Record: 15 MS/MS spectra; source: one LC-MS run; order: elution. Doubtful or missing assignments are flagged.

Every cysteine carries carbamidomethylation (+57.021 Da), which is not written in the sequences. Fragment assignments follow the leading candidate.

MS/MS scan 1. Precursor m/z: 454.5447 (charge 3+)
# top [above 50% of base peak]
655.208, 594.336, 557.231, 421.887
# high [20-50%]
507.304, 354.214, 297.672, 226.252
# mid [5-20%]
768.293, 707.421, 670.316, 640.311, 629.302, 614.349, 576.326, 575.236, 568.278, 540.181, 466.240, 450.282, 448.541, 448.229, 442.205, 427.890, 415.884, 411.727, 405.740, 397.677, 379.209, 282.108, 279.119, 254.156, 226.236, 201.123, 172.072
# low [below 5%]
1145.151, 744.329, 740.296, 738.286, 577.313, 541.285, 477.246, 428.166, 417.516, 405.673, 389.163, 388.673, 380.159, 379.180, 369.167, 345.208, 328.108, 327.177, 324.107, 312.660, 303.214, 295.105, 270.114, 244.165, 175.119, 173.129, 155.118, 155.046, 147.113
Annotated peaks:
- 147.113: y1 +K
- 303.214: y2 +R
- 450.282: y3 +F
- 507.304: y4 +G
- 254.156: y4^2+
- 594.336: y5 +S
- 297.672: y5^2+
- 707.421: y6 +L
- 354.214: y6^2+
- 411.727: y7^2+ +D
- 324.107: b2 +RS[Phospho]
- 540.181: b4 +TD
- 655.208: b5 +D
- 328.108: b5^2+
- 768.293: b6 +L
- 428.166: b7^2+ +S
- 576.326: y5-18
- 577.313: y5-17
- 345.208: y6-18^2+
- 327.177: b3-98
- 442.205: b4-98
- 557.231: b5-98
- 279.119: b5-98^2+
- 670.316: b6-98
- 379.180: b7-98^2+
- 740.296: a6
- 421.887: p-98^3+
- 448.541: p-18^3+
- 173.129: internal-LS-28
- 201.123: internal-LS
- 448.229: internal-SGFR
Call: RS[Phospho]TDDLSGFRK
Estimated confidence: highly likely, 90%
Other contenders: RST[Phospho]DDLSGFRK, less likely, 10%
Same sequence; the site is what is uncertain.
Elemental formula: C53H89N18O22P
Precursor error: -1.0 ppm

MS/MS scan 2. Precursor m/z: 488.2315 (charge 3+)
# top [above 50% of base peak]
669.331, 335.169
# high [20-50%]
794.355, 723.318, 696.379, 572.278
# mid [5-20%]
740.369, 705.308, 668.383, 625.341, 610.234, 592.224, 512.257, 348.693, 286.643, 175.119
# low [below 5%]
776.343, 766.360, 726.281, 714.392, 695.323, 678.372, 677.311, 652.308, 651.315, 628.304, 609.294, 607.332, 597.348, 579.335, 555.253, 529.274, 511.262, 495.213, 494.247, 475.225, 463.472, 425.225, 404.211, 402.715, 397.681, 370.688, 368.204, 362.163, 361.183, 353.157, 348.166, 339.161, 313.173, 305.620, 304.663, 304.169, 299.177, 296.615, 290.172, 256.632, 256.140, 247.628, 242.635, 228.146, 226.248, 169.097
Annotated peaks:
- 175.119: y1 +R
- 361.183: y3 +AD
- 475.225: y4 +N
- 572.278: y5 +P
- 286.643: y5^2+
- 669.331: y6 +P
- 335.169: y6^2+
- 740.369: y7 +A
- 370.688: y7^2+
- 228.146: b2 +RA
- 610.234: b6
- 305.620: b6^2+
- 723.318: b7 +L
- 362.163: b7^2+
- 794.355: b8 +A
- 397.681: b8^2+
- 555.253: y5-17
- 651.315: y6-18
- 652.308: y6-17
- 368.204: b4-98
- 425.225: b5-98
- 512.257: b6-98
- 592.224: b6-18
- 256.632: b6-98^2+
- 296.615: b6-18^2+
- 625.341: b7-98
- 705.308: b7-18
- 313.173: b7-98^2+
- 353.157: b7-18^2+
- 696.379: b8-98
- 776.343: b8-18
- 348.693: b8-98^2+
- 695.323: a7
- 766.360: a8
- 169.097: internal-AP
Call: RAAS[Phospho]GSLAPPNADR
Estimated confidence: almost certain, 99%
Other contenders: none
Elemental formula: C56H96N21O23P
Precursor error: +0.1 ppm

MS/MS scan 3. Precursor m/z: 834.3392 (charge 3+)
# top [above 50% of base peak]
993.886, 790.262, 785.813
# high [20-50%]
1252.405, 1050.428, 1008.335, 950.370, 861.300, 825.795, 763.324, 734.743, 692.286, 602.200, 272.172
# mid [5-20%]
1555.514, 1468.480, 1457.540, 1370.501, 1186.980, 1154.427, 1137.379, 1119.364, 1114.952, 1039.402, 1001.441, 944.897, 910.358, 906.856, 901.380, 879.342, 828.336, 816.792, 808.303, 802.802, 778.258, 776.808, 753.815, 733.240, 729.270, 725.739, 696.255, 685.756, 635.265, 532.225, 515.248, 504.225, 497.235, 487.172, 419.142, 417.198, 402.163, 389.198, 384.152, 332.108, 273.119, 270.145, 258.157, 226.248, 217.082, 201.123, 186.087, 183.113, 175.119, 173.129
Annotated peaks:
- 175.119: y1 +R
- 272.172: y2 +P
- 696.255: y5 +PCS[Phospho]
- 906.856: y15^2+
- 950.370: y16^2+ +S
- 993.886: y17^2+ +S
- 1050.428: y18^2+ +L
- 1114.952: y19^2+ +E
- 1186.980: y21^2+ +GS
- 186.087: b3 +GAG
- 273.119: b4 +S
- 402.163: b5 +E
- 515.248: b6 +L
- 901.380: y16-98^2+
- 944.897: y17-98^2+
- 1001.441: y18-98^2+
- 384.152: b5-18
- 497.235: b6-18
- 828.336: p-18^3+
- 417.198: internal-SELS
Call: GAGSELSSSEAEAYHSNQPCS[Phospho]PR
Estimated confidence: highly likely, 85%
Other contenders: other, less likely, 15%
Elemental formula: C97H150N31O43PS
Precursor error: -0.2 ppm

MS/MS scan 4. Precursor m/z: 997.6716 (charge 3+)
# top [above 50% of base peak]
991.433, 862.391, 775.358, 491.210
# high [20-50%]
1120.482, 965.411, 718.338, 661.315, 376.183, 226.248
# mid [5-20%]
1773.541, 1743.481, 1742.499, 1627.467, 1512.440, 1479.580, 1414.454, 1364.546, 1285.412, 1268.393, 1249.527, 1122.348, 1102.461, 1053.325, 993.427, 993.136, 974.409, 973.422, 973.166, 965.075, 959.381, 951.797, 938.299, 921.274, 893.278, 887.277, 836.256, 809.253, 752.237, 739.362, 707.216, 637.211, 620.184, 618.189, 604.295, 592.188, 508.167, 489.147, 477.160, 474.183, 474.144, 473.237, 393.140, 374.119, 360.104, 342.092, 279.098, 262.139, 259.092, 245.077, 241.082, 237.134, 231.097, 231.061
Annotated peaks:
- 262.139: y2 +DK
- 376.183: y3 +N
- 491.210: y4 +D
- 604.295: y5 +I
- 661.315: y6 +G
- 718.338: y7 +G
- 775.358: y8 +G
- 862.391: y9 +S
- 991.433: y10 +E
- 1120.482: y11 +E
- 1249.527: y12 +E
- 1364.546: y13 +D
- 1479.580: y14 +D
- 279.098: b2 +YD
- 393.140: b3 +N
- 508.167: b4 +D
- 637.211: b5 +E
- 752.237: b6 +D
- 809.253: b7 +G
- 938.299: b8 +E
- 1053.325: b9 +D
- 1512.440: b12 +S[Phospho]YE
- 1627.467: b13 +D
- 1742.499: b14 +D
- 474.183: y4-17
- 973.422: y10-18
- 974.409: y10-17
- 1102.461: y11-18
- 620.184: b5-17
- 921.274: b8-17
- 1122.348: b10-98
- 1285.412: b11-98
- 1773.541: b15-98
- 231.061: internal-DD
- 231.097: internal-EE-28
- 241.082: internal-EE-18
- 245.077: internal-DE
- 259.092: internal-EE
- 342.092: internal-DED-18
- 360.104: internal-DED
- 374.119: internal-DEE
- 474.144: internal-DNDE
- 489.147: internal-EDDE
Call: YDNDEDGEDS[Phospho]YEDDEEESGGGIDNDK
Estimated confidence: almost certain, 99%
Other contenders: none
Elemental formula: C114H160N29O64P
Precursor error: +1.2 ppm

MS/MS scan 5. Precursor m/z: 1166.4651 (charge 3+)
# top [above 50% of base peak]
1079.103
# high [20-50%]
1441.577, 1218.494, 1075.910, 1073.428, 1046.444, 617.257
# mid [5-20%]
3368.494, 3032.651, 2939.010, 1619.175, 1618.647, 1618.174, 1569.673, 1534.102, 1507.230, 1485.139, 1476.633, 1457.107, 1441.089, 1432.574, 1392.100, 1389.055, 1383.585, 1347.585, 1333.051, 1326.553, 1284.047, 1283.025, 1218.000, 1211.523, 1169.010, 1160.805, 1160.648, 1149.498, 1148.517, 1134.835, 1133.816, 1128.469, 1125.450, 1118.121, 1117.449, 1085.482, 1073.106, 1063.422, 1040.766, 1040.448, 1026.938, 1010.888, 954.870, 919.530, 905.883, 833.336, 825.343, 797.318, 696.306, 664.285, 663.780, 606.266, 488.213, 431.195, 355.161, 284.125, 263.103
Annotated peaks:
- 696.306: y6
- 825.343: y7 +E
- 1211.523: y10 +EEK
- 606.266: y10^2+
- 1326.553: y11 +D
- 663.780: y11^2+
- 954.870: y16^2+
- 1075.910: y18^2+ +NQ
- 1125.450: y19^2+ +V
- 1218.000: y21^2+ +GQ
- 1333.051: y23^2+ +TE
- 1441.089: y25^2+ +SE
- 1534.102: y27^2+ +GE
- 1618.174: y29^2+ +PA
- 1079.103: y29^3+
- 1117.449: y30^3+ +D
- 263.103: b2 +FD
- 431.195: b4 +PA
- 488.213: b5 +G
- 617.257: b6 +E
- 833.336: b8 +SE
- 1063.422: b10 +TE
- 1347.585: b13 +GQV
- 905.883: y16-98^2+
- 1026.938: y18-98^2+
- 1169.010: y21-98^2+
- 1284.047: y23-98^2+
- 1389.055: y24-17^2+
- 1392.100: y25-98^2+
- 1432.574: y25-17^2+
- 1485.139: y27-98^2+
- 1133.816: p-98^3+
- 1160.805: p-17^3+
- 284.125: internal-DPA
- 355.161: internal-PAGE
- 664.285: y11^2+ isotope
- 1218.494: y21^2+ isotope
Call: FDPAGESETEGQVNQS[Phospho]NDSVDEEKENCSSTK
Estimated confidence: about even, 50%
Other contenders: FDPAGESETEGQVNQSNDS[Phospho]VDEEKENCSSTK, about even, 40%
Same sequence; the site is what is uncertain.

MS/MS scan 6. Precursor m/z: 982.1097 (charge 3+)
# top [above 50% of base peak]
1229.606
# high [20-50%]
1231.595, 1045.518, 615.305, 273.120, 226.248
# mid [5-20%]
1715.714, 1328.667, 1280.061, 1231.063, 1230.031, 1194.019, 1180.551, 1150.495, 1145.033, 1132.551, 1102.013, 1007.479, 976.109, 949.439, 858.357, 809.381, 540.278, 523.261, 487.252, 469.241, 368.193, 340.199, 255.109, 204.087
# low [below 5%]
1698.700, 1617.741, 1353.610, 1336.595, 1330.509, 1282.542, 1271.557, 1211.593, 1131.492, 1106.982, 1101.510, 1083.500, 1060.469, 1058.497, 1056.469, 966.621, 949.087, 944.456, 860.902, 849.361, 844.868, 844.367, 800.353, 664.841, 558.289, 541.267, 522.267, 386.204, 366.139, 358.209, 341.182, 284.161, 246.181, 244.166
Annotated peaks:
- 246.181: y2 +VK
- 1045.518: y10
- 523.261: y10^2+
- 1132.551: y11 +S
- 1229.606: y12 +P
- 615.305: y12^2+
- 1328.667: y13 +V
- 664.841: y13^2+
- 944.456: y18^2+
- 1056.469: y20^2+ +GS[Phospho]
- 1106.982: y21^2+ +T
- 1150.495: y22^2+ +S
- 1194.019: y23^2+ +S
- 1280.061: y25^2+ +TA
- 1336.595: y26^2+ +L
- 273.120: b3 +ANS
- 386.204: b4 +L
- 487.252: b5 +T
- 558.289: b6 +A
- 1715.714: b17
- 858.357: b17^2+
- 1211.593: y12-18
- 1007.479: y20-98^2+
- 1101.510: y22-98^2+
- 1145.033: y23-98^2+
- 1180.551: y24-98^2+
- 1231.063: y25-98^2+
- 1271.557: y25-17^2+
- 255.109: b3-18
- 368.193: b4-18
- 469.241: b5-18
- 540.278: b6-18
- 541.267: b6-17
- 1617.741: b17-98
- 1698.700: b17-17
- 849.361: b17-18^2+
- 358.209: a4
- 976.109: p-18^3+
- 284.161: internal-VPS
- 1102.013: y22-98^2+ isotope
Call: ANSLTASSTGS[Phospho]SDDNKVPSPSTNEAAEVK
Estimated confidence: more likely than not, 75%
Other contenders: ANSLTASSTGSS[Phospho]DDNKVPSPSTNEAAEVK, less likely, 10%; other, less likely, 15%
Same sequence; the site is what is uncertain.

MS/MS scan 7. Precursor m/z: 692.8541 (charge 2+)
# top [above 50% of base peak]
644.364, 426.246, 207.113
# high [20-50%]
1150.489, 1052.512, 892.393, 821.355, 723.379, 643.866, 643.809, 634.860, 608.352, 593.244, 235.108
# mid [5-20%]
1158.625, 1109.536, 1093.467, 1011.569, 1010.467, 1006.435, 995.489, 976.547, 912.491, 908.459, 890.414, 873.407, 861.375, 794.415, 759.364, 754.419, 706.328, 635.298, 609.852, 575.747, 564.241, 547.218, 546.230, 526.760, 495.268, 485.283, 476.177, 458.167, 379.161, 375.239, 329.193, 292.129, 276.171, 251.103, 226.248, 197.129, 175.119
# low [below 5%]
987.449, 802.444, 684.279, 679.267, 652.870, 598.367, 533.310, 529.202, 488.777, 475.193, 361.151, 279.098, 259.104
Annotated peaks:
- 175.119: y1 +R
- 485.283: y4 +PVN
- 598.367: y5 +L
- 1010.467: y9
- 1109.536: y10 +V
- 276.171: b2 +KF
- 375.239: b3 +V
- 533.310: b5 +SA
- 754.419: y7-98
- 912.491: y9-98
- 1158.625: y11-98
- 802.444: b8-98
- 643.866: p-98^2+
Call: KFVSAS[Phospho]SLPVNR
Estimated confidence: about even, 45%
Other contenders: KFVSASS[Phospho]LPVNR, about even, 40%
Same sequence; the site is what is uncertain.

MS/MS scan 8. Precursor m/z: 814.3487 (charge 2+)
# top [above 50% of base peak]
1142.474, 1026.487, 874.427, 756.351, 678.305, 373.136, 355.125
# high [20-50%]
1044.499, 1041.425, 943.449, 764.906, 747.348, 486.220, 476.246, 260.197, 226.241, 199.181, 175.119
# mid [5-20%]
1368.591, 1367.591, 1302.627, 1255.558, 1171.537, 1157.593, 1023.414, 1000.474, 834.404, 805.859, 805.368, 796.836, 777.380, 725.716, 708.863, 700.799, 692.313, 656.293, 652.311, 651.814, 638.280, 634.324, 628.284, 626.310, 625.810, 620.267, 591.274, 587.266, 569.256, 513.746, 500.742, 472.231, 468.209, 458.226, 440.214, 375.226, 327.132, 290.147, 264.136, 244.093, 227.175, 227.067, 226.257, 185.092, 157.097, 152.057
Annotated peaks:
- 175.119: y1 +R
- 290.147: y2 +D
- 476.246: y4 +SV
- 591.274: y5 +D
- 678.305: y6 +S
- 777.380: y7 +V
- 874.427: y8 +P
- 1041.425: y9 +S[Phospho]
- 1142.474: y10 +T
- 1255.558: y11 +L
- 628.284: y11^2+
- 692.313: y12^2+ +Q
- 373.136: b3 +EDQ
- 486.220: b4 +L
- 587.266: b5 +T
- 943.449: y9-98
- 1023.414: y9-18
- 472.231: y9-98^2+
- 1044.499: y10-98
- 227.067: b2-18
- 355.125: b3-18
- 468.209: b4-18
- 569.256: b5-18
- 656.293: b6-98
- 458.226: a4
- 244.093: internal-DQ
Call: EDQLTS[Phospho]PVSDSVDR
Estimated confidence: almost certain, 99%
Other contenders: none
Elemental formula: C62H103N18O31P
Precursor error: +3.3 ppm

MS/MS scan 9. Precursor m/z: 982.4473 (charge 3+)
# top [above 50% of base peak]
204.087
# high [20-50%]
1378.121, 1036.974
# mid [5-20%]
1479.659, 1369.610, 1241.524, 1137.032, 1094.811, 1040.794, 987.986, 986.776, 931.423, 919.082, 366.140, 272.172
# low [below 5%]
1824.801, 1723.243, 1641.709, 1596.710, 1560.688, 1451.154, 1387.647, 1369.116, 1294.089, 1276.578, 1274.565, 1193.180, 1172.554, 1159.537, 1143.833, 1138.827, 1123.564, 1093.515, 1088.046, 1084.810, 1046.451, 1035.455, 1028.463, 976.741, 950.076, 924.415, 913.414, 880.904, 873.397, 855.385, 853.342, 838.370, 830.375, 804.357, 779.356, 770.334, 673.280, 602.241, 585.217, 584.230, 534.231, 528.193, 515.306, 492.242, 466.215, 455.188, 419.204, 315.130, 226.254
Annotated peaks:
- 515.306: y4
- 779.356: y6 +PS[Phospho]
- 880.904: y16^2+
- 924.415: y17^2+ +S
- 1036.974: y19^2+ +PQ
- 1093.515: y20^2+ +L
- 1137.032: y21^2+ +S
- 1172.554: y22^2+ +A
- 1294.089: y24^2+ +NE
- 602.241: b6
- 673.280: b7 +A
- 873.397: b9 +SL
- 987.986: y19-98^2+
- 1028.463: y19-17^2+
- 1088.046: y21-98^2+
- 1123.564: y22-98^2+
- 455.188: b5-18
- 584.230: b6-18
- 585.217: b6-17
- 855.385: b9-18
- 315.130: internal-ANE
Call: EASANEASLPQSPEPVSASEANPS[Phospho]PSRR
Estimated confidence: highly likely, 85%
Other contenders: other, less likely, 15%
Elemental formula: C117H190N37O50P
Precursor error: +0.0 ppm

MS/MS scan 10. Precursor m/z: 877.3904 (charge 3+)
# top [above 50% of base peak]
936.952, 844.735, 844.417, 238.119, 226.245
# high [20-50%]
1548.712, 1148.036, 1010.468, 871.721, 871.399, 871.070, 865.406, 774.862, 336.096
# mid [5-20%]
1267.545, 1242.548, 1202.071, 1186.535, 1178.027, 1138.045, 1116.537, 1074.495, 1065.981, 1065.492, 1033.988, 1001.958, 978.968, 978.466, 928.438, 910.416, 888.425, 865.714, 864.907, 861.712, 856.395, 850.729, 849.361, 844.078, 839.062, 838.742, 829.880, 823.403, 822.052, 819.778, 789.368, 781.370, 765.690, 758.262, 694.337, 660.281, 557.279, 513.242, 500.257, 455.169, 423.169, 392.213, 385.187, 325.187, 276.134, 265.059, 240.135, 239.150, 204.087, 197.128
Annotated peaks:
- 500.257: y4
- 557.279: y5 +G
- 694.337: y6 +H
- 781.370: y7 +S
- 910.416: y8 +E
- 1267.545: y11 +NQD
- 1548.712: y14 +PAL
- 774.862: y14^2+
- 888.425: y16^2+ +VQ
- 936.952: y17^2+ +P
- 1010.468: y18^2+ +M[Oxidation]
- 1074.495: y19^2+ +Q
- 1148.036: y20^2+ +F
- 765.690: y20^3+
- 789.368: y21^3+ +A
- 265.059: b2 +S[Phospho]P
- 336.096: b3 +A
- 758.262: b6 +FQM[Oxidation]
- 829.880: y15-18^2+
- 928.438: y17-17^2+
- 978.466: y18-64^2+
- 1001.958: y18-17^2+
- 1065.981: y19-17^2+
- 238.119: b3-98
- 385.187: b4-98
- 513.242: b5-98
- 660.281: b6-98
- 856.395: b8-98
- 1186.535: b11-64
- 1065.492: b20-98^2+
- 844.735: p-98^3+
- 871.721: p-17^3+
- 197.128: internal-PV
- 276.134: internal-FQ
- 325.187: internal-PVQ
- 423.169: internal-FQM[Oxidation]
- 978.968: y18-64^2+ isotope
Call: S[Phospho]PAFQM[Oxidation]PVQPALNQDESHGPNNR
Estimated confidence: almost certain, 99%
Other contenders: none
Elemental formula: C107H165N34O40PS
Precursor error: +4.3 ppm

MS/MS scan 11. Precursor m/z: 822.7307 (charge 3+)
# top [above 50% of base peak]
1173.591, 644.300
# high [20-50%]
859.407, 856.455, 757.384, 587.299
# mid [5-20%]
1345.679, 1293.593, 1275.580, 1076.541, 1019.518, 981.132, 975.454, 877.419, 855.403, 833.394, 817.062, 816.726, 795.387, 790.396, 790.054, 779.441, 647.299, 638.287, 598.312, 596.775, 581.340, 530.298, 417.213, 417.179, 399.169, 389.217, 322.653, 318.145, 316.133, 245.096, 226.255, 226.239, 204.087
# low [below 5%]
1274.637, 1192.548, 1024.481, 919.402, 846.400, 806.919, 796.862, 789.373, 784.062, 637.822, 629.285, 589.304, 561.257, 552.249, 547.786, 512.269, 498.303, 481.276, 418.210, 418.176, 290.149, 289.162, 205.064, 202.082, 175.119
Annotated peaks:
- 175.119: y1 +R
- 289.162: y2 +N
- 644.300: y5 +PEE
- 322.653: y5^2+
- 757.384: y6 +I
- 856.455: y7 +V
- 1019.518: y8 +Y
- 1076.541: y9 +G
- 1173.591: y10 +P
- 587.299: y10^2+
- 1274.637: y11 +T
- 637.822: y11^2+
- 1345.679: y12 +A
- 795.387: y14^2+ +PM[Oxidation]
- 498.303: b4
- 877.419: b7 +T[Phospho]PT
- 561.257: b9^2+ +PM[Oxidation]
- 1192.548: b10 +A
- 596.775: b10^2+
- 1293.593: b11 +T
- 647.299: b11^2+
- 855.403: b15^2+
- 481.276: b4-17
- 581.340: b5-98
- 779.441: b7-98
- 859.407: b7-18
- 512.269: b9-98^2+
- 552.249: b9-18^2+
- 547.786: b10-98^2+
- 1275.580: b11-18
- 598.312: b11-98^2+
- 796.862: b14-18^2+
- 846.400: b15-18^2+
- 816.726: p-18^3+
- 245.096: internal-PM[Oxidation]
- 316.133: internal-PM[Oxidation]A
- 318.145: internal-PGY
- 417.179: internal-TPM[Oxidation]A
- 417.213: internal-PGYV
- 530.298: internal-PGYVI
- 817.062: p-18^3+ isotope
Call: KLQQT[Phospho]PTPM[Oxidation]ATPGYVIPEENR
Estimated confidence: highly likely, 95%
Other contenders: none
Elemental formula: C104H169N28O37PS
Precursor error: +1.7 ppm

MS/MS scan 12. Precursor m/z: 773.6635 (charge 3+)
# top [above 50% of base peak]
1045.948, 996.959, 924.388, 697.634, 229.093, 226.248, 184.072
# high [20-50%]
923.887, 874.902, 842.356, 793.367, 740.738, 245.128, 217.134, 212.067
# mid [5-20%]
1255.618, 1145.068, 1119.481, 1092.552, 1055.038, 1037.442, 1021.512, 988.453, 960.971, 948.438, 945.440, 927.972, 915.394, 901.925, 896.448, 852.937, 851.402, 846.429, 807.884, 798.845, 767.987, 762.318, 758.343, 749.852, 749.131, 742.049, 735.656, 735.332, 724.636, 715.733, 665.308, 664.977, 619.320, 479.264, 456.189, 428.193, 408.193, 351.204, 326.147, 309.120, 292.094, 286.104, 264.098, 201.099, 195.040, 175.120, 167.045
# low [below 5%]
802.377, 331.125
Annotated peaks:
- 351.204: y3 +GFK
- 479.264: y5 +GA
- 1119.481: y10
- 798.845: y14^2+
- 842.356: y15^2+ +S
- 923.887: y16^2+ +Y
- 1045.948: y18^2+ +PF
- 697.634: y18^3+
- 229.093: b2 +NN
- 326.147: b3 +P
- 1021.512: y10-98
- 1092.552: y11-98
- 1255.618: y12-98
- 749.852: y14-98^2+
- 793.367: y15-98^2+
- 874.902: y16-98^2+
- 948.438: y17-98^2+
- 996.959: y18-98^2+
- 1037.442: y18-17^2+
- 212.067: b2-17
- 309.120: b3-17
- 456.189: b4-17
- 201.099: a2
- 767.987: p-17^3+
- 217.134: internal-PF-28
- 245.128: internal-PF
- 331.125: internal-SNE
- 408.193: internal-PFY
- 924.388: y16^2+ isotope
Call: NNPFYSNEYATTDRS[Phospho]GAGFK
Estimated confidence: more likely than not, 70%
Other contenders: NNPFYSNEYAT[Phospho]TDRSGAGFK, less likely, 15%; NNPFYSNEYATT[Phospho]DRSGAGFK, less likely, 15%
Same sequence; the site is what is uncertain.

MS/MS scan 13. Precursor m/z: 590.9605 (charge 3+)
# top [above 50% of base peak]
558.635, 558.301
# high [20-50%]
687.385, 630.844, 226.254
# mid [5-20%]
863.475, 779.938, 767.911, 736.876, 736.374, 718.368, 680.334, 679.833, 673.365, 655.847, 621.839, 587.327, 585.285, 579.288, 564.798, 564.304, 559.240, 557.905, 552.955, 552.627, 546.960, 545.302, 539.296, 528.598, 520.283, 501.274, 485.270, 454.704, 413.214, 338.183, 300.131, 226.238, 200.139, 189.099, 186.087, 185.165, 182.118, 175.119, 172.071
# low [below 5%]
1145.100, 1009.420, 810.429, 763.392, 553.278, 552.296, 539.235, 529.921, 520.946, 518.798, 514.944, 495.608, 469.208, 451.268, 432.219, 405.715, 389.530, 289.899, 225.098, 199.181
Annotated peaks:
- 175.119: y1 +R
- 454.704: y7^2+
- 679.833: y11^2+
- 736.374: y12^2+ +I
- 172.071: b3 +GGG
- 300.131: b4 +Q
- 413.214: b5 +I
- 863.475: b9
- 564.798: b11^2+ +HQ
- 432.219: y4-98
- 545.302: y5-98
- 673.365: y6-98
- 810.429: y7-98
- 405.715: y7-98^2+
- 518.798: y9-98^2+
- 587.327: y10-98^2+
- 630.844: y11-98^2+
- 687.385: y12-98^2+
- 655.847: b13-98^2+
- 558.301: p-98^3+
- 585.285: p-17^3+
- 186.087: internal-GQ
- 225.098: internal-SH
- 338.183: internal-ISH
- 451.268: internal-ISHL
- 558.635: p-98^3+ isotope
- 680.334: y11^2+ isotope
- 736.876: y12^2+ isotope
Call: GGGQISHLLHQLS[Phospho]TSR
Estimated confidence: about even, 55%
Other contenders: GGGQISHLLHQLSTS[Phospho]R, less likely, 25%; GGGQISHLLHQLST[Phospho]SR, less likely, 15%
Same sequence; the site is what is uncertain.

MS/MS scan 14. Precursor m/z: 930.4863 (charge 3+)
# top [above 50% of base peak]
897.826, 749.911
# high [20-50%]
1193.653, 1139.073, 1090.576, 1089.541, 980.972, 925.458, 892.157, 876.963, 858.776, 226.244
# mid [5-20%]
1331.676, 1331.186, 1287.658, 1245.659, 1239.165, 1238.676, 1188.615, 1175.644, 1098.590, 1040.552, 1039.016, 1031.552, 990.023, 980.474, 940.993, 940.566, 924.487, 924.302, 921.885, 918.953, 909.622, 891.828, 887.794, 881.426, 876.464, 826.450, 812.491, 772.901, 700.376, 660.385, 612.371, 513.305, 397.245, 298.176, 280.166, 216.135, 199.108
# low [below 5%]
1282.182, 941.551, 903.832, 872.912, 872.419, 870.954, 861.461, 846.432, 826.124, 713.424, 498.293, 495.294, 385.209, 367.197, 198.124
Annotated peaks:
- 700.376: y7
- 1098.590: y11
- 1245.659: y12 +F
- 749.911: y14^2+ +PR
- 925.458: y17^2+ +PSS[Phospho]
- 1039.016: y19^2+ +VQ
- 1089.541: y20^2+ +T
- 1139.073: y21^2+ +V
- 1188.615: y22^2+ +V
- 1287.658: y24^2+ +PT
- 858.776: y24^3+
- 1331.186: y25^2+ +S
- 216.135: b2 +KS
- 513.305: b5 +PTV
- 612.371: b6 +V
- 713.424: b7 +T
- 812.491: b8 +V
- 772.901: b14^2+
- 846.432: b15^2+ +F
- 876.464: y17-98^2+
- 980.474: y18-18^2+
- 980.972: y18-17^2+
- 990.023: y19-98^2+
- 1040.552: y20-98^2+
- 1238.676: y24-98^2+
- 1282.182: y25-98^2+
- 198.124: b2-18
- 199.108: b2-17
- 495.294: b5-18
- 298.176: b6-17^2+
- 1193.653: b12-98
- 897.826: p-98^3+
- 924.487: p-18^3+
- 385.209: internal-SPTV
- 397.245: internal-PTVV
- 498.293: internal-PTVVT
- 876.963: y17-98^2+ isotope
Call: KSPTVVTVQPSS[Phospho]PRFPISTPTAGAQR
Estimated confidence: highly likely, 85%
Other contenders: other, less likely, 15%
Elemental formula: C119H198N35O40P
Precursor error: +3.5 ppm

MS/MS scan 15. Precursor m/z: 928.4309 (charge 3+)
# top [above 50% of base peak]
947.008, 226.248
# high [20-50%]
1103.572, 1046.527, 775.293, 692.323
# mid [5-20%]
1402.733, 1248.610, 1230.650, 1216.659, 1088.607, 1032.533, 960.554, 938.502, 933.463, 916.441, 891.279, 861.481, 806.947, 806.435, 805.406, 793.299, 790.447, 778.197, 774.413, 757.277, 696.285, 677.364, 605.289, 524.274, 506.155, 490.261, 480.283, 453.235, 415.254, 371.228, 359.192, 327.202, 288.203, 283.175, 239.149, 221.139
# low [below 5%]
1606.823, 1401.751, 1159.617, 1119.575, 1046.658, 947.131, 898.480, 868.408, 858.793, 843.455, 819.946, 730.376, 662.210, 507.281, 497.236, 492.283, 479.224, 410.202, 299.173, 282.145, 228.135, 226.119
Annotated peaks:
- 288.203: y2 +LR
- 490.261: y4 +SD
- 605.289: y5 +D
- 692.323: y6 +S
- 805.406: y7 +L
- 933.463: y8 +Q
- 1032.533: y9 +V
- 1103.572: y10 +A
- 1216.659: y11 +L
- 806.435: y15^2+
- 898.480: y17^2+ +PS
- 947.008: y18^2+ +P
- 778.197: b7
- 891.279: b8 +L
- 916.441: y8-17
- 938.502: y18-17^2+
- 793.299: b8-98
- 228.135: internal-VQ
- 282.145: internal-PPS
- 299.173: internal-LGQ
- 492.283: internal-PPSPL
Call: S[Phospho]SSM[Oxidation]SSDLPPSPLGQLAVQLSDSDLR
Estimated confidence: about even, 40%
Other contenders: SSS[Phospho]M[Oxidation]SSDLPPSPLGQLAVQLSDSDLR, less likely, 20%; SS[Phospho]SM[Oxidation]SSDLPPSPLGQLAVQLSDSDLR, less likely, 15%; SSSM[Oxidation]S[Phospho]SDLPPSPLGQLAVQLSDSDLR, less likely, 15%
Same sequence; the site is what is uncertain.

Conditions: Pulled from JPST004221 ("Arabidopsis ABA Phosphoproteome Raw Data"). Biological source: Arabidopsis thaliana. Sample details: strain: Col-0; genotype: wild type; material: shoot; treatment: abscisic acid (ABA); dose: 50 µM; time: 90 min; extract: phosphopeptide enrichment (HAMMOC). Protein cleavage by trypsin. The measurements used Q Exactive as the mass spectrometer and HCD for fragmentation.